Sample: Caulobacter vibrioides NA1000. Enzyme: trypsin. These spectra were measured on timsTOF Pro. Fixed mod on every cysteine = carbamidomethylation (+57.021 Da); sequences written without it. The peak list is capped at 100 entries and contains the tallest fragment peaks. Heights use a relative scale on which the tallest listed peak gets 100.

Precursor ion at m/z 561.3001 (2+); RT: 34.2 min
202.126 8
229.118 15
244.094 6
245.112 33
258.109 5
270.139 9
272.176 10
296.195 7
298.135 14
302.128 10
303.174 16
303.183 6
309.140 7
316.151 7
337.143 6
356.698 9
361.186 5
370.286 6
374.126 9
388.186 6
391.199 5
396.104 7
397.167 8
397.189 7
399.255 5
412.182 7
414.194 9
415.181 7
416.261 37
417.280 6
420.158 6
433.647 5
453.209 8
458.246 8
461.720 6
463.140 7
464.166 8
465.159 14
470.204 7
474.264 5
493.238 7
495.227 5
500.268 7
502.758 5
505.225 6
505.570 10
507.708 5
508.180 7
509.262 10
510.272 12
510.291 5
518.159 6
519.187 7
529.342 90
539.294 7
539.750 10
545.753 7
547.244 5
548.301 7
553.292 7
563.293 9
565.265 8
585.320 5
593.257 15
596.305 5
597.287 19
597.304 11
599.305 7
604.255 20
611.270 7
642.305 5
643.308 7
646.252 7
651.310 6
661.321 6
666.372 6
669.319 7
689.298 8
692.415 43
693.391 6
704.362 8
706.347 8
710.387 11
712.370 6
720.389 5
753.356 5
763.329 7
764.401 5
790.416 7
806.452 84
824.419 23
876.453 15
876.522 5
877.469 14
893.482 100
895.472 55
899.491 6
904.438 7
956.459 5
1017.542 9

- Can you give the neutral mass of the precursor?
  The m/z less the proton mass (1.00728), all multiplied by 2, is 1120.586 Da.

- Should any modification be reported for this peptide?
  No, none.

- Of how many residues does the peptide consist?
  The peptide has 9 residues.

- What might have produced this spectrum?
  DISNYILQR (prob. 99%)

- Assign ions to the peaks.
  303.174 y2
416.261 y3
529.342 y4
692.415 y5
806.452 y6
893.482 y7
229.118 b2
316.151 b3
593.257 b5
706.347 b6
876.453 y7-NH3
298.135 b3-H2O
412.182 b4-H2O
565.265 a5
391.199 int NYI

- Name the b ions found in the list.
  b2, b3, b5 and b6.